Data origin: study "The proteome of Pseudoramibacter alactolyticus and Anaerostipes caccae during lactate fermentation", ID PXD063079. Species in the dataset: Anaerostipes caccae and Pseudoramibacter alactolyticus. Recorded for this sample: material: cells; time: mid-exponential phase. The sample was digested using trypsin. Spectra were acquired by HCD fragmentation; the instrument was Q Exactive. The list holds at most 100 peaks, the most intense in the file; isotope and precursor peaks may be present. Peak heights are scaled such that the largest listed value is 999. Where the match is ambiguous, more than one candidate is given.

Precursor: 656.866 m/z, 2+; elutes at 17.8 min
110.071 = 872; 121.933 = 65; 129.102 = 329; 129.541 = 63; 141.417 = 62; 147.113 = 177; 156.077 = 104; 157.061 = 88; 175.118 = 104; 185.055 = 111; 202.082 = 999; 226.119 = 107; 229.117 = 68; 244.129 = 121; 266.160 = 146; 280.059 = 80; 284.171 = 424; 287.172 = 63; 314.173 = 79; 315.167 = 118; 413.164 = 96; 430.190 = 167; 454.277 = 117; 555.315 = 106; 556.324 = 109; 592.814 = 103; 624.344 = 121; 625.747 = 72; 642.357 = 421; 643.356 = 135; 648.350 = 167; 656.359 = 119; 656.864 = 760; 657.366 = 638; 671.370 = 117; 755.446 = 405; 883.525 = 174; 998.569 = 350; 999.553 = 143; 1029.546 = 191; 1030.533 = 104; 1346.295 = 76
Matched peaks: 147.113 y1 +K | 284.171 y2 +H | 454.277 y4 +GL | 555.315 y5 +T | 642.357 y6 +S | 755.446 y7 +L | 883.525 y8 +K | 998.569 y9 +D | 556.324 y10(2+) +I | 202.082 b2 +SN | 315.167 b3 +I | 430.190 b4 +D | 671.370 b6 +KL | 1029.546 b10 | 129.102 y1-18 | 266.160 y2-18 | 624.344 y6-18 | 185.055 b2-17 | 413.164 b4-17 | 287.172 a3 | 648.350 parent-17(2+) | 656.864 parent(2+) | 229.117 internal ID | 244.129 internal DK | 110.071 H immonium | 643.356 y6 13C | 657.366 parent(2+) 13C
ID: SNIDKLSTGLHK
ID confidence: firm, 99%
Mods: none | Molecular formula: C56H97N17O19 | Monoisotopic mass: 1311.7147 Da | Explained intensity: 85% | Backbone bonds with an ion: 9 of 11 | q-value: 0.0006 | Neutral mass: 1311.717 Da